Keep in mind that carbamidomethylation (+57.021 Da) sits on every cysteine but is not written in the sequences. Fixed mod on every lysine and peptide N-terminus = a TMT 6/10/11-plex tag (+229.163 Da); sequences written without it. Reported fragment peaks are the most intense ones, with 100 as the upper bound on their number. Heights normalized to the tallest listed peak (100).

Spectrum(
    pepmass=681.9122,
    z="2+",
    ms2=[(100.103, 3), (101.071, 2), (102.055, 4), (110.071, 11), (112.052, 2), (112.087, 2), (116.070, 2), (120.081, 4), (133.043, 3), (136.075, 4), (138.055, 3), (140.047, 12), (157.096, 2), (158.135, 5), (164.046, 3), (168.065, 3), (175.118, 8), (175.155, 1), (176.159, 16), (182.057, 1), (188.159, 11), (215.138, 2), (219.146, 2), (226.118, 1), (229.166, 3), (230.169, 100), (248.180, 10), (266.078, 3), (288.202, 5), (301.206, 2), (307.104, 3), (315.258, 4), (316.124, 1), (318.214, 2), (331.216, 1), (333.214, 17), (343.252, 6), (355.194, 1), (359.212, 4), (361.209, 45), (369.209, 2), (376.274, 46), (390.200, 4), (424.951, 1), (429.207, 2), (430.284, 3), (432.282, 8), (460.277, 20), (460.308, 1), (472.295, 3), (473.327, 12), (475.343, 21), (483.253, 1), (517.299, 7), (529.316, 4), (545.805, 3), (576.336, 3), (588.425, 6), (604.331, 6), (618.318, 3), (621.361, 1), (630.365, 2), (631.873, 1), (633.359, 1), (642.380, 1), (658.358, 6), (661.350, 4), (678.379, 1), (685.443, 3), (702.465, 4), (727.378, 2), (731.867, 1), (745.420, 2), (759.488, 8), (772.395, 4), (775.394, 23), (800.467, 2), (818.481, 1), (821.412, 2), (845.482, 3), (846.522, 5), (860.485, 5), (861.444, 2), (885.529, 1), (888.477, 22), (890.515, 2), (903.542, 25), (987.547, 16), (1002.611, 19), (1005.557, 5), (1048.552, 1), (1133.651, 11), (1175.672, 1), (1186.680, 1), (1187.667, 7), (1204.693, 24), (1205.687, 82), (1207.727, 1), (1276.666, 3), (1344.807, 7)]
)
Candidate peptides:
  MVGSGNIVK, almost certain
Chemical formula: C54[13C]8H109N13[15N]2O16S; Theoretical neutral mass: 1361.8107 Da; Precursor mass error: -0.6 ppm; Backbone bonds with an ion: 8 of 8; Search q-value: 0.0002; Organism: Nematostella vectensis; Residues whose order the peaks leave open: none
Assignments: 376.27 y1, 475.34 y2, 588.43 y3, 702.47 y4, 759.49 y5, 846.52 y6, 903.54 y7, 1002.61 y8, 361.21 b1, 460.28 b2, 517.30 b3, 604.33 b4, 661.35 b5, 775.39 b6, 888.48 b7, 987.55 b8, 685.44 y4-NH3, 885.53 y7-H2O, 333.21 a1, 432.28 a2, 576.34 a4, 633.36 a5, 860.49 a7, 316.12 GSGN internal, 230.17 whole tag

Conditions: This one is from Nematostella vectensis. Recorded for this sample: material: decellularized mesoglea (extracellular matrix). The protease used was trypsin. MS instrument: Q Exactive.